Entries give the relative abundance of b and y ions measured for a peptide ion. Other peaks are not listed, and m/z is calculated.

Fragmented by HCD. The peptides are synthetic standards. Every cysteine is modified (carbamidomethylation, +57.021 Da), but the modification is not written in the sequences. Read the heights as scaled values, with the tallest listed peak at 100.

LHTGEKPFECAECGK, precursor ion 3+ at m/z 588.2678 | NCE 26
(147.113; 2) "y(1)"
(204.134; 1) "y(2)"
(251.150; 54) "b(2)"
(352.198; 6) "b(3)"
(364.165; 4) "y(3)"
(455.743; 1) "b(8)^2"
(493.208; 2) "y(4)"
(520.264; 3) "b(9)^2"
(538.262; 1) "b(5)"
(549.223; 6) "y(9)^2"
(564.245; 3) "y(5)"
(613.271; 4) "y(10)^2"
(677.792; 2) "y(11)^2"
(706.303; 16) "y(12)^2"
(724.275; 7) "y(6)"
(756.827; 100) "y(13)^2"
(825.356; 2) "y(14)^2"
(853.318; 3) "y(7)"
(1000.386; 2) "y(8)"
(1097.439; 11) "y(9)"

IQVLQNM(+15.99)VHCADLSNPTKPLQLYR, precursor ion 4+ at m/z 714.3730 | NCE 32
(175.119; 8) "y(1)"
(242.150; 85) "b(2)"
(338.182; 2) "y(2)"
(341.218; 23) "b(3)"
(395.235; 4) "y(6)^2"
(451.266; 3) "y(3)"
(459.282; 6) "y(7)^2"
(558.332; 21) "y(9)^2"
(579.325; 5) "y(4)"
(615.354; 6) "y(10)^2"
(638.328; 4) "y(16)^3"
(658.870; 3) "y(11)^2"
(671.351; 2) "y(17)^3"
(692.409; 4) "y(5)"
(713.334; 3) "b(12)^2"
(715.412; 11) "y(12)^2"
(720.363; 3) "y(18)^3"
(758.377; 10) "y(19)^3"
(759.389; 3) "b(20)^3"
(772.925; 3) "y(13)^2"
(789.462; 100) "y(6)"
(801.063; 9) "y(20)^3"
(802.075; 4) "b(21)^3"
(808.444; 5) "y(14)^2"
(838.758; 22) "y(21)^3"
(839.770; 10) "b(22)^3"
(843.439; 2) "b(7)"
(871.781; 22) "y(22)^3"
(888.459; 16) "y(15)^2"
(914.467; 2) "y(23)^3"
(917.557; 12) "y(7)"
(956.989; 21) "y(16)^2"
(1006.523; 9) "y(17)^2"
(1018.604; 7) "y(8)"
(1080.040; 2) "y(18)^2"
(1115.657; 25) "y(9)"
(1137.062; 6) "y(19)^2"
(1229.700; 4) "y(10)"
(1316.732; 3) "y(11)"
(1429.816; 2) "y(12)"

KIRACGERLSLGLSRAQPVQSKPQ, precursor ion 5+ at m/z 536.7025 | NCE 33
(147.076; 25) "y(1)"
(244.129; 100) "y(2)"
(372.224; 4) "y(3)"
(392.222; 3) "y(7)^2"
(447.919; 1) "b(12)^3"
(459.256; 8) "y(4)"
(566.658; 2) "b(15)^3"
(586.322; 3) "b(10)^2"
(587.315; 22) "y(5)"
(590.337; 6) "b(16)^3"
(613.336; 8) "y(11)^2"
(629.355; 6) "b(5)"
(633.023; 71) "b(17)^3"
(665.376; 2) "y(18)^3"
(671.375; 6) "b(12)^2"
(698.389; 32) "y(13)^2"
(741.083; 18) "b(20)^3"
(770.094; 30) "b(21)^3"
(771.433; 4) "b(14)^2"

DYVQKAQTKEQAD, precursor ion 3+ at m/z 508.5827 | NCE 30
(134.045; 23) "y(1)"
(205.082; 9) "y(2)"
(279.098; 50) "b(2)"
(333.140; 5) "y(3)"
(378.166; 7) "b(3)"
(509.762; 27) "y(9)^2"
(573.791; 30) "y(10)^2"
(590.278; 7) "y(5)"
(623.325; 100) "y(11)^2"
(691.326; 14) "y(6)"
(705.357; 5) "b(6)"
(819.384; 7) "y(7)"
(890.421; 16) "y(8)"
(1018.516; 14) "y(9)"

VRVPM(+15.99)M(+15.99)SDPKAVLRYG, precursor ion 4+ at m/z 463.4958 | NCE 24
(226.653; 2) "b(4)^2"
(256.177; 6) "b(2)"
(300.170; 8) "b(5)^2"
(355.245; 13) "b(3)"
(373.688; 7) "b(6)^2"
(395.204; 1) "y(3)"
(403.748; 3) "y(7)^2"
(417.204; 2) "b(7)^2"
(452.274; 100) "y(8)^2"
(474.717; 19) "b(8)^2"
(499.579; 2) "y(13)^3"
(508.288; 4) "y(4)"
(509.788; 1) "y(9)^2"
(532.602; 1) "y(14)^3"
(553.304; 6) "y(10)^2"
(584.636; 4) "y(15)^3"
(599.333; 6) "b(5)"
(607.356; 3) "y(5)"
(626.821; 9) "y(11)^2"
(678.393; 14) "y(6)"
(700.339; 2) "y(12)^2"
(806.488; 2) "y(7)"

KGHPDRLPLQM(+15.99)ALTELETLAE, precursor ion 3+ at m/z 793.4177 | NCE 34
(148.060; 53) "y(1)"
(186.124; 3) "b(2)"
(219.098; 54) "y(2)"
(323.183; 13) "b(3)"
(332.182; 5) "y(3)"
(433.229; 3) "y(4)"
(535.262; 4) "b(5)"
(571.825; 2) "b(10)^2"
(645.343; 5) "b(11)^2"
(680.861; 15) "b(12)^2"
(737.403; 33) "b(13)^2"
(787.927; 25) "b(14)^2"
(804.448; 4) "b(7)"
(852.448; 100) "b(15)^2"
(908.991; 44) "b(16)^2"
(973.512; 29) "b(17)^2"
(1024.036; 22) "b(18)^2"
(1080.578; 3) "b(19)^2"

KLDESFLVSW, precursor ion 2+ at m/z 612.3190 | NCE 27
(205.097; 53) "y(1)"
(292.129; 100) "y(2)"
(391.198; 3) "y(3)"
(417.224; 4) "b(7)^2"
(486.256; 3) "b(4)"
(510.274; 5) "b(9)^2"
(573.288; 3) "b(5)"
(720.356; 10) "b(6)"
(833.440; 36) "b(7)"
(932.509; 88) "b(8)"
(1019.541; 30) "b(9)"

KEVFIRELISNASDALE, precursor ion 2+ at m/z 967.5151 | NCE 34
(148.060; 27) "y(1)"
(258.145; 14) "b(2)"
(261.145; 49) "y(2)"
(332.182; 3) "y(3)"
(357.213; 21) "b(3)"
(504.282; 7) "b(4)"
(508.300; 11) "b(8)^2"
(564.842; 16) "b(9)^2"
(608.358; 10) "b(10)^2"
(617.366; 9) "b(5)"
(665.380; 31) "b(11)^2"
(700.898; 44) "b(12)^2"
(744.414; 15) "b(13)^2"
(773.467; 10) "b(6)"
(801.928; 100) "b(14)^2"
(837.446; 45) "b(15)^2"
(893.989; 7) "b(16)^2"
(902.509; 17) "b(7)"
(1015.594; 43) "b(8)"
(1128.678; 60) "b(9)"
(1215.710; 11) "b(10)"
(1317.664; 7) "y(12)"
(1329.753; 14) "b(11)"
(1400.790; 8) "b(12)"
(1430.749; 4) "y(13)"

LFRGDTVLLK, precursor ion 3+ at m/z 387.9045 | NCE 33
(147.113; 100) "y(1)"
(187.144; 2) "y(3)^2"
(260.197; 66) "y(2)"
(261.160; 2) "b(2)"
(373.281; 32) "y(3)"
(417.261; 5) "b(3)"
(451.277; 7) "y(8)^2"
(472.349; 6) "y(4)"
(524.811; 35) "y(9)^2"
(573.397; 5) "y(5)"
(589.309; 48) "b(5)"
(690.357; 40) "b(6)"
(789.425; 87) "b(7)"
(902.509; 20) "b(8)"

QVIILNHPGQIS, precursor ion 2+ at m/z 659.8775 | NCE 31
(106.050; 5) "y(1)"
(110.071; 7) "immonium H"
(219.134; 11) "y(2)"
(228.134; 79) "b(2)"
(341.218; 40) "b(3)"
(347.193; 2) "y(3)"
(404.214; 1) "y(4)"
(454.302; 12) "b(4)"
(486.785; 1) "b(9)^2"
(489.772; 2) "y(9)^2"
(501.267; 96) "y(5)"
(567.386; 2) "b(5)"
(607.356; 2) "b(11)^2"
(638.326; 25) "y(6)"
(752.369; 47) "y(7)"
(818.488; 3) "b(7)"
(865.453; 90) "y(8)"
(972.562; 3) "b(9)"
(978.537; 80) "y(9)"
(1091.621; 100) "y(10)"
(1100.621; 3) "b(10)"
(1190.689; 6) "y(11)"

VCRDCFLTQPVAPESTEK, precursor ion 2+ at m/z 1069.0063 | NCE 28
(147.113; 5) "y(1)"
(276.155; 5) "y(2)"
(377.203; 7) "y(3)"
(416.207; 3) "b(3)"
(464.235; 19) "y(4)"
(531.234; 10) "b(4)"
(590.766; 1) "b(9)^2"
(593.278; 3) "y(5)"
(688.826; 1) "b(11)^2"
(690.330; 100) "y(6)"
(761.368; 42) "y(7)"
(838.333; 5) "b(6)"
(860.436; 1) "y(8)"
(939.457; 5) "y(16)^2"
(951.418; 11) "b(7)"
(957.489; 78) "y(9)"
(995.953; 3) "b(17)^2"
(1052.465; 16) "b(8)"
(1085.547; 5) "y(10)"
(1180.524; 60) "b(9)"
(1186.595; 7) "y(11)"
(1277.577; 1) "b(10)"
(1299.679; 2) "y(12)"
(1376.645; 23) "b(11)"
(1447.682; 43) "b(12)"
(1606.778; 1) "y(14)"
(1673.777; 4) "b(14)"

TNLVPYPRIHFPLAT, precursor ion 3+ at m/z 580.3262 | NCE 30
(120.066; 13) "y(1)"
(191.103; 8) "y(2)"
(216.098; 100) "b(2)"
(329.182; 55) "b(3)"
(401.239; 36) "y(4)"
(428.250; 8) "b(4)"
(526.306; 8) "y(9)^2"
(548.308; 12) "y(5)"
(596.335; 5) "b(10)^2"
(607.838; 3) "y(10)^2"
(656.364; 92) "y(11)^2"
(669.870; 4) "b(11)^2"
(685.367; 1) "y(6)"
(705.898; 23) "y(12)^2"
(762.440; 9) "y(13)^2"
(774.938; 2) "b(13)^2"
(819.462; 2) "y(14)^2"
(1051.605; 14) "y(9)"
(1214.668; 2) "y(10)"
(1311.721; 11) "y(11)"